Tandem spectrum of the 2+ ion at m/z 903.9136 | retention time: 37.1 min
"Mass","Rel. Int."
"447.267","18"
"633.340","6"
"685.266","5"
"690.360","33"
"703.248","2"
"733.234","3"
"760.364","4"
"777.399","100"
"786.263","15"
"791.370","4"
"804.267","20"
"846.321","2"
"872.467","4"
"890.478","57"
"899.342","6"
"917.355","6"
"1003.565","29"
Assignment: unassigned

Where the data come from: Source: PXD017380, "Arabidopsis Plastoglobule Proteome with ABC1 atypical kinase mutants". The material is from Arabidopsis thaliana. Sample conditions: strain: Col-0; time: 2.5 weeks growth; medium: soil, 16 hour photoperiod. Digestion protease: trypsin. Acquired on Q Exactive.